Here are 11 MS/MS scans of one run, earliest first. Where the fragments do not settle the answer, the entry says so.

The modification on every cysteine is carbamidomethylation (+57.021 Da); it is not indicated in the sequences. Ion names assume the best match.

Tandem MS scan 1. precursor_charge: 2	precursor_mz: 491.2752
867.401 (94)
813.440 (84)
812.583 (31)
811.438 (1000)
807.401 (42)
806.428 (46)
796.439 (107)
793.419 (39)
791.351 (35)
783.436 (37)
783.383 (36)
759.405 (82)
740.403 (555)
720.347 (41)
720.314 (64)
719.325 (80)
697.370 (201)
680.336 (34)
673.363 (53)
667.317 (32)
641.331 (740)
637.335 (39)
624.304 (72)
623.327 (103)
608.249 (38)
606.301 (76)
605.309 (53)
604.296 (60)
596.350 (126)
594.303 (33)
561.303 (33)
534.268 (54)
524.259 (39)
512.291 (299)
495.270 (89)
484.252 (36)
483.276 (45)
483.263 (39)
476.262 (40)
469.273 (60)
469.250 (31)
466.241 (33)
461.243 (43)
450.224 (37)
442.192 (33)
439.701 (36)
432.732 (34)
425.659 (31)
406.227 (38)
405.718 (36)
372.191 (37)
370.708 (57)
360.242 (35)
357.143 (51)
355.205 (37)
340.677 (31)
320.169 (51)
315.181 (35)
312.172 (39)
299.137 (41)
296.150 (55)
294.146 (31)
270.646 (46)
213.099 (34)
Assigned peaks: y2 +HR (312.172) | y4 +SI (512.291) | y5 +E (641.331) | y6 +V (740.403) | y6 2+ (370.708) | y7 +A (811.438) | y7 2+ (406.227) | y4-NH3 (495.270) | y5-H2O (623.327) | y5-NH3 (624.304) | y7-H2O (793.419)
Likeliest peptide: AVAVESIHR - 85%

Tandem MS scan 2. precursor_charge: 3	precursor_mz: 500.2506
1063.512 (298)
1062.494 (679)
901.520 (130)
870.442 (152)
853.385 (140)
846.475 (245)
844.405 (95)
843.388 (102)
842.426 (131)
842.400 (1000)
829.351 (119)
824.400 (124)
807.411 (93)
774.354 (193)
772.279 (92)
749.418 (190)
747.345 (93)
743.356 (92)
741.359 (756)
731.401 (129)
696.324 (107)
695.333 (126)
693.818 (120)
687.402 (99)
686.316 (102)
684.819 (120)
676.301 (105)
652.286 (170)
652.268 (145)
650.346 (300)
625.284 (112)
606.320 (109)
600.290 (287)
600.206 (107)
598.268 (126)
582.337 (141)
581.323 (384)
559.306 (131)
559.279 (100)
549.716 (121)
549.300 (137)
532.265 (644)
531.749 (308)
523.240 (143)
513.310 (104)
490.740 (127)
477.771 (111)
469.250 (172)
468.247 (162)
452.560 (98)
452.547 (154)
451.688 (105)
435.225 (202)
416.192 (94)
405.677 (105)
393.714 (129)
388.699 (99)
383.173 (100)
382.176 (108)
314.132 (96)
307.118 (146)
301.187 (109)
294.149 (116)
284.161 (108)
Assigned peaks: no ion series assigned
Likeliest peptide: unidentified

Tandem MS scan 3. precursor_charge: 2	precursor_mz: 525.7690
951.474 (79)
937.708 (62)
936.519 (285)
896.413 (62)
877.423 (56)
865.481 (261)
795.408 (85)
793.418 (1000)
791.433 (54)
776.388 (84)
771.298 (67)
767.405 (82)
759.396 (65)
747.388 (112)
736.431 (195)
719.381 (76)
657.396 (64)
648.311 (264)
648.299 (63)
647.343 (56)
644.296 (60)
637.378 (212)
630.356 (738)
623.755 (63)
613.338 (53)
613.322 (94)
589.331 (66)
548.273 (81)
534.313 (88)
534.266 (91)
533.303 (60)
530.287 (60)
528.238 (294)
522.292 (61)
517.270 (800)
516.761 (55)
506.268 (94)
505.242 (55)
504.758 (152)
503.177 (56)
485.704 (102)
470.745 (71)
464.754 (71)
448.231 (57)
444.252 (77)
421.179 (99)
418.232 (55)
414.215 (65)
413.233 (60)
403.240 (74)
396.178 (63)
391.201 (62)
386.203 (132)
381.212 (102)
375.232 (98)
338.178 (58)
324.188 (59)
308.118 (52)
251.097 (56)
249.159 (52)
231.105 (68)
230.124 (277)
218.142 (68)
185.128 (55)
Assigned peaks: no ion series assigned
Likeliest peptide: no confident match

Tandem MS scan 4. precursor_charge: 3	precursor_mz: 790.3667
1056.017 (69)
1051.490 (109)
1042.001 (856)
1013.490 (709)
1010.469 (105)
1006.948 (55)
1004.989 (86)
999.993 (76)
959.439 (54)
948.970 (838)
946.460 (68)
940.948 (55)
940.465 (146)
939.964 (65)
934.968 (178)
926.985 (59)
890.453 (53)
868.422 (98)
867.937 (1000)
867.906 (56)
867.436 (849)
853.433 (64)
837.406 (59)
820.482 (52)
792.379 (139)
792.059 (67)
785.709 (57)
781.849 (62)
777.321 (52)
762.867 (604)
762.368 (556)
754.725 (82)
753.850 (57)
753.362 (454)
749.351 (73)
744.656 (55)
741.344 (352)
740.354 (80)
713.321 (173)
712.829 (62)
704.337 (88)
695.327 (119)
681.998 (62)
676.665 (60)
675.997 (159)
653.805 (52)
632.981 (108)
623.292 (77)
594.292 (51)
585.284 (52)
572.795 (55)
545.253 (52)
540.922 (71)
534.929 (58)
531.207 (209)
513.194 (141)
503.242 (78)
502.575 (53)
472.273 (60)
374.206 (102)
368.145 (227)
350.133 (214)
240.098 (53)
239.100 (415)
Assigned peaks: no ion series assigned
Likeliest peptide: not identified

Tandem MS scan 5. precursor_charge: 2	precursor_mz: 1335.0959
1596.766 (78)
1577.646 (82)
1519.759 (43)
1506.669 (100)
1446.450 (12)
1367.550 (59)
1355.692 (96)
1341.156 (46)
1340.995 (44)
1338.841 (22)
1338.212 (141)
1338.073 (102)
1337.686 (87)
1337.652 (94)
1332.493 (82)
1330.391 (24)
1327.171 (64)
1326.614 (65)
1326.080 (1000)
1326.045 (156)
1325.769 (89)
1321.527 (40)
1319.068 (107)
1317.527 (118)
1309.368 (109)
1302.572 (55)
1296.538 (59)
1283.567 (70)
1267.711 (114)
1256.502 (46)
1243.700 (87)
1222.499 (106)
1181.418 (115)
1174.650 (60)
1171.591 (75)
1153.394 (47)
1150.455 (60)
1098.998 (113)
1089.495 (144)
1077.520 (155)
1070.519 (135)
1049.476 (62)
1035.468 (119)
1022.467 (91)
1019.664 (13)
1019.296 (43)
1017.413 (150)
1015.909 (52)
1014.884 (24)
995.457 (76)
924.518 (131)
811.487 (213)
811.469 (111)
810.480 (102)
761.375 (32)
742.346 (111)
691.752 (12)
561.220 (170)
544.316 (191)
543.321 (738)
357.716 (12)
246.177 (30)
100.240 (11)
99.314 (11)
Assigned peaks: no ion series assigned
Likeliest peptide: no reliable match

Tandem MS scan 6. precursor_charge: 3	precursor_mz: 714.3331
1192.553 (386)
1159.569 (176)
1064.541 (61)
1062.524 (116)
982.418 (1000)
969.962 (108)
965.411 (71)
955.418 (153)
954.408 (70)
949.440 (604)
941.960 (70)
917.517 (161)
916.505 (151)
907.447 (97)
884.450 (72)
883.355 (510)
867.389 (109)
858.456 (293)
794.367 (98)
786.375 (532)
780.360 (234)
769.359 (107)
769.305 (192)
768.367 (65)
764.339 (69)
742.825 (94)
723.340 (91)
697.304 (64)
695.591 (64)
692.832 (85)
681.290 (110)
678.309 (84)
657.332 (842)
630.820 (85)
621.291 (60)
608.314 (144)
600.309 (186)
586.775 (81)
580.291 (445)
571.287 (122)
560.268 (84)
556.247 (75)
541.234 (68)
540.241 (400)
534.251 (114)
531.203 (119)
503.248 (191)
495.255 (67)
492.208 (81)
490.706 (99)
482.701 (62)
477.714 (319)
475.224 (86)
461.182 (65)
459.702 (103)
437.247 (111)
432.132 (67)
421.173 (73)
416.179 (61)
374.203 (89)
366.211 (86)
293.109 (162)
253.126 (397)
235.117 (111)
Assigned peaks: no ion series assigned
Likeliest peptide: no peptide assigned

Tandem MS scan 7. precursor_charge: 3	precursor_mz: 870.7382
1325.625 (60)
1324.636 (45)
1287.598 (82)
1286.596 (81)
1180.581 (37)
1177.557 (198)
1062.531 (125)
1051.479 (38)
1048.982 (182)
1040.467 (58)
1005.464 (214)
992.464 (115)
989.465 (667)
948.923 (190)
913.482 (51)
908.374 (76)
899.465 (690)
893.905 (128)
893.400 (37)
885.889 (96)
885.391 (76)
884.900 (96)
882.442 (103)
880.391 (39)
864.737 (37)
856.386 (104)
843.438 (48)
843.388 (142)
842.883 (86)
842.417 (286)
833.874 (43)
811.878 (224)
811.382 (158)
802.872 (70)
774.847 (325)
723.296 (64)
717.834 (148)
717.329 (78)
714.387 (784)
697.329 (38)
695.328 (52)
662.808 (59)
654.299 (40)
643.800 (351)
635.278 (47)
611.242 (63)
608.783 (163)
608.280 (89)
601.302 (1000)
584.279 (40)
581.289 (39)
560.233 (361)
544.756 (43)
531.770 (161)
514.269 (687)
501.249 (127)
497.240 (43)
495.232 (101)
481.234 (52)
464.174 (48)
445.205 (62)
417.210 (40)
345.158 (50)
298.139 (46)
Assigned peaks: no ion series assigned
Likeliest peptide: not identified

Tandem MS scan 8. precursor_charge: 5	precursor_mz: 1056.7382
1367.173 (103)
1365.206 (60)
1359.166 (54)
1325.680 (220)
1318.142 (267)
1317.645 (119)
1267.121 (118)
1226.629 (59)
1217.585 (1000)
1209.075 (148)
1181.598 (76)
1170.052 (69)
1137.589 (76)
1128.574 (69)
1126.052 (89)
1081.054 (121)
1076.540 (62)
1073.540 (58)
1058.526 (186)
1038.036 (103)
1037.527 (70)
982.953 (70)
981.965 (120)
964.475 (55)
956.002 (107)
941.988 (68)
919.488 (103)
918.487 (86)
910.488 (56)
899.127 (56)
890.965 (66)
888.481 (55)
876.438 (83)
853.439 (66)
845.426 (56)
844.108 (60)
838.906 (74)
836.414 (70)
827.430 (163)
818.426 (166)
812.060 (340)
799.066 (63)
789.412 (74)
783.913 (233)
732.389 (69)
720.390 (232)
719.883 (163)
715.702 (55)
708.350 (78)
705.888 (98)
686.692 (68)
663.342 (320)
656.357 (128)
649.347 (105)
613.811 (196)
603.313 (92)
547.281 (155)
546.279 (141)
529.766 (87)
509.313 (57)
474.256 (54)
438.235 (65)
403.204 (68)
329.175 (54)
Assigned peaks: no ion series assigned
Likeliest peptide: no peptide assigned

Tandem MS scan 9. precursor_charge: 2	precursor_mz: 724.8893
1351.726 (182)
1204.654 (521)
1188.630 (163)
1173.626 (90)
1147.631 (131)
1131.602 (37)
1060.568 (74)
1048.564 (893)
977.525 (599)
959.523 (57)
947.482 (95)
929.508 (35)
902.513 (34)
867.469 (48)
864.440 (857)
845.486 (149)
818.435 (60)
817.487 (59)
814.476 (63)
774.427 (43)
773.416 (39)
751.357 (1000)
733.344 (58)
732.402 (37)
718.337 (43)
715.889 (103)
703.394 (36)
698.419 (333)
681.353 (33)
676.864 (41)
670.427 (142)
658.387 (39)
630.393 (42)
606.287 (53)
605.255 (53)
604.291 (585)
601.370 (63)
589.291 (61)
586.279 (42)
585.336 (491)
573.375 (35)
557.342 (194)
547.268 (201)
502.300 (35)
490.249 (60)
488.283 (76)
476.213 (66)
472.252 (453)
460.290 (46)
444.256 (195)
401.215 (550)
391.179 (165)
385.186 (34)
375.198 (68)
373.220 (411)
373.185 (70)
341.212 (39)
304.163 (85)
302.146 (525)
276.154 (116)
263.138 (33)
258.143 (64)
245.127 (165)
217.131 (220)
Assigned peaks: y2 +EK (276.154) | y3 +D (391.179) | y4 +V (490.249) | y5 +G (547.268) | y6 +G (604.291) | y7 +F (751.357) | y8 +L (864.440) | y9 +L (977.525) | y10 +A (1048.564) | y11 +V (1147.631) | y12 +G (1204.654) | y13 +F (1351.726) | b2 +PF (245.127) | b3 +G (302.146) | b4 +V (401.215) | b5 +A (472.252) | b6 +L (585.336) | b7 +L (698.419) | b8 +F (845.486) | b9 +G (902.513) | b10 +G (959.523) | b12 +VD (1173.626) | y2-H2O (258.143) | y6-H2O (586.279) | y7-H2O (733.344) | a2 (217.131) | a4 (373.220) | a5 (444.256) | a6 (557.342) | a7 (670.427) | a8 (817.487) | precursor-H2O 2+ (715.889) | int. FGV (304.163) | int. FGVA (375.198)
Likeliest peptide: PFGVALLFGGVDEK - 90%

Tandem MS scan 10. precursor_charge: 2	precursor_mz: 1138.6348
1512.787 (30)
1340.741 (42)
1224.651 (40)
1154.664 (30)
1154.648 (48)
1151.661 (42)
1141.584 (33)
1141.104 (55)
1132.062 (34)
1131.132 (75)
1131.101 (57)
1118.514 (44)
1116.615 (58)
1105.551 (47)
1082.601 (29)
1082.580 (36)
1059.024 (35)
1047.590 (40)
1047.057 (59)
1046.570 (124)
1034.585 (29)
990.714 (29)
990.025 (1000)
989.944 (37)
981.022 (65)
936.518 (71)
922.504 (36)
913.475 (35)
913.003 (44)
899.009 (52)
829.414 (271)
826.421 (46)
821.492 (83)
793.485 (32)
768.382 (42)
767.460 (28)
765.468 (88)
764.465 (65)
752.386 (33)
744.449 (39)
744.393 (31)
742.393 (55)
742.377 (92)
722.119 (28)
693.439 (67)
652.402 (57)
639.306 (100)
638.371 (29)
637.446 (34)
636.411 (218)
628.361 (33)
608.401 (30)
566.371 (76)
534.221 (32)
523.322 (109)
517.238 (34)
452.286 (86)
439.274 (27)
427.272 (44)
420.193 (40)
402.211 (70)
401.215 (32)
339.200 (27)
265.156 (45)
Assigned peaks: y3 +PER (401.215) | y6 +NLN (742.377) | y7 +S (829.414) | y10 +LLV (1154.648) | y12 +SV (1340.741) | b5 (452.286) | b7 +LA (636.411) | b8 +G (693.439) | b9 +A (764.465) | b10 +G (821.492) | y20-NH3 2+ (981.022) | int. AIPG (339.200) | b9 M+1 (765.468)
Likeliest peptide: IAIPGLAGAGNSVLLVSNLNPER selected as M+1 - 85%

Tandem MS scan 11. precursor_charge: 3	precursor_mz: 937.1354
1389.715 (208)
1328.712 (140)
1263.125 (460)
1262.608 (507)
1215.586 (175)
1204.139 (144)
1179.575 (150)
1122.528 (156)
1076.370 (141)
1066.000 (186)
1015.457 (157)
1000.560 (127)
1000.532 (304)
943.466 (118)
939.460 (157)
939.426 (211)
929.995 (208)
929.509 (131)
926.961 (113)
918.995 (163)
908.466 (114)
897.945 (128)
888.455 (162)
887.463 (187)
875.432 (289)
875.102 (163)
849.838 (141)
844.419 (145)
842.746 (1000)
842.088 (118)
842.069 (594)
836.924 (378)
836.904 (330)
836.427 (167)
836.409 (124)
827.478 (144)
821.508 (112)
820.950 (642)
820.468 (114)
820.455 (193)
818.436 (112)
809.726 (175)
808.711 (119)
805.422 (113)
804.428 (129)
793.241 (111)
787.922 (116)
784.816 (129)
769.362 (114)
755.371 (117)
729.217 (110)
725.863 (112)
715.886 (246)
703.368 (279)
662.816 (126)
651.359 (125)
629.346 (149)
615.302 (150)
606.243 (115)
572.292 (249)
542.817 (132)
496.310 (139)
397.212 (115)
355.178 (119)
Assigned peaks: y21 2+ (1262.608) | y22 3+ +V (875.102) | y22 3+ M+1 (875.432)
Likeliest peptide: SVVPALITLLQMEHNFDIMNHACR - 55%

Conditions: The sample was obtained from Homo sapiens. Sample details: material: esophagogastric junction tissue. The peptides come from proteins digested with trypsin. Instrument of acquisition: autoflex.